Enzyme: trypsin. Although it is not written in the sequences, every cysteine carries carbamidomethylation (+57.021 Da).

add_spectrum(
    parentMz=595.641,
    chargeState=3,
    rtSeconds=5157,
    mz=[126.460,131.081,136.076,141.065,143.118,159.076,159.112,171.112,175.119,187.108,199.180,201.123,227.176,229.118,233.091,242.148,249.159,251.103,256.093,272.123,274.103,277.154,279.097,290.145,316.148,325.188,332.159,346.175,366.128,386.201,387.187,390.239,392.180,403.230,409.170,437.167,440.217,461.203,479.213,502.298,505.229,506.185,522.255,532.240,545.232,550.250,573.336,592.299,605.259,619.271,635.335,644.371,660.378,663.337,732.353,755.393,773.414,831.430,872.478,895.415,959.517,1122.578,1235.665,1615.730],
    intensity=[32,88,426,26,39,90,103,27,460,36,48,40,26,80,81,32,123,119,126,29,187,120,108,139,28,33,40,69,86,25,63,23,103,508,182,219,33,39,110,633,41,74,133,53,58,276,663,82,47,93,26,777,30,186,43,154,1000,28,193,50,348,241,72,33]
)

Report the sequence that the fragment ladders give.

Given a precursor m/z of 595.641 and a charge of 3+, the neutral mass equals 1783.901 Da.

For the y series, read from the C-terminus and start from water plus a proton (19.018):
y1 175.119: +156.101 = R
y2 290.145: +115.026 = D
y3 403.230: +113.085 = L/I
y4 502.298: +99.068 = V
y5 573.336: +71.038 = A
y6 644.371: +71.035 = A
y7 773.414: +129.043 = E
y8 872.478: +99.064 = V
y9 959.517: +87.039 = S
y10 1122.578: +163.061 = Y
y11 1235.665: +113.087 = L/I
Remaining mass between the last y ion and MH+: 549.24 = residues not identified by this step

The b-ion series, read from the N-terminus, with a start of 1.007 (one proton):
b2 159.076: +158.069 = a gap consistent with A + S, or G + T
b3 274.103: +115.027 = D
b4 437.167: +163.064 = Y
b5 550.250: +113.083 = L/I
b6 663.337: +113.087 = L/I

Sequence with mass gaps: [158.069 Da]DYLLYSVEAAVLDR. Mass does not tell L from I, so L stands for either.

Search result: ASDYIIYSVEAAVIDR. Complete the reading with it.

158.069: AS, 158.069 by calculation
Its calculated mass is 1783.899 Da, and the precursor gives 1783.901.

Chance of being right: 99%
Assignments: 131.081 -> a2, 136.076 -> imm(Y), 141.065 -> b2-18, 143.118 -> internal AV-28, 159.076 -> b2, 159.112 -> internal SV-28, 171.112 -> internal AV, 175.119 -> y1, 187.108 -> internal SV, 199.180 -> internal II-28, 201.123 -> internal VE-28, 227.176 -> internal II, 229.118 -> internal VE, 233.091 -> internal YS-18, 242.148 -> internal AAV, 249.159 -> internal YI-28, 251.103 -> internal YS, 256.093 -> b3-18, 272.123 -> internal EAA, 274.103 -> b3, 277.154 -> internal YI, 279.097 -> internal DY, 290.145 -> y2, 316.148 -> internal SVE, 366.128 -> internal SDY, 386.201 -> y3-17, 387.187 -> internal SVEA, 390.239 -> internal YII, 392.180 -> internal DYI, 403.230 -> y3, 409.170 -> a4, 437.167 -> b4, 479.213 -> internal SDYI, 502.298 -> y4, 522.255 -> a5, 532.240 -> b5-18, 550.250 -> b5, 573.336 -> y5, 635.335 -> a6, 644.371 -> y6, 663.337 -> b6, 773.414 -> y7, 872.478 -> y8, 895.415 -> b8-18, 959.517 -> y9, 1122.578 -> y10, 1235.665 -> y11